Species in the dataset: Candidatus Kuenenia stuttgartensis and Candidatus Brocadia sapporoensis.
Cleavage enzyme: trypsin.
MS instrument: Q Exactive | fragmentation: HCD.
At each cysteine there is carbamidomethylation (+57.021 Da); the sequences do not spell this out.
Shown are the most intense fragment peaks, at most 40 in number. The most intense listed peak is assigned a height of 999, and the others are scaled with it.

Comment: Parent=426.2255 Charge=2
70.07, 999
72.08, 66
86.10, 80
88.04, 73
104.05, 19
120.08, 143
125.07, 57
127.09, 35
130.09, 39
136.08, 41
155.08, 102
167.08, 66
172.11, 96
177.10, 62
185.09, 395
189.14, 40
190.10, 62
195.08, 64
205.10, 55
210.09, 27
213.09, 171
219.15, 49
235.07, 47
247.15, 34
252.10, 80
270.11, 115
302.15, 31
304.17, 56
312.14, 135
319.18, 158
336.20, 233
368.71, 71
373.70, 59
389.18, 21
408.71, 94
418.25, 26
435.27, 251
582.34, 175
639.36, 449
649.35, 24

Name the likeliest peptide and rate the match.
DPGFVFR[+14.0157] - strong

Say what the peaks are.
189.14 = y1 +R[+14.0157]; 336.20 = y2 +F; 435.27 = y3 +V; 582.34 = y4 +F; 639.36 = y5 +G; 368.71 = y6++ +P; 213.09 = b2 +DP; 270.11 = b3 +G; 172.11 = y1-NH3; 319.18 = y2-NH3; 418.25 = y3-NH3; 195.08 = b2-H2O; 252.10 = b3-H2O; 88.04 = a1; 185.09 = a2; 127.09 = internal-PG-CO; 155.08 = internal-PG; 177.10 = internal-GF-CO; 205.10 = internal-GF; 219.15 = internal-FV-CO; 247.15 = internal-FV; 302.15 = internal-PGF; 304.17 = internal-GFV; 70.07 = imm(P); 72.08 = imm(V); 120.08 = imm(F)

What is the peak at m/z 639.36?
That's y5 at m/z 639.36, in other words the last 5 residues (GFVFR), charge 1+.

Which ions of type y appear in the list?
y1, y2, y3, y4, y5 and y6.

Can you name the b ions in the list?
b2 and b3.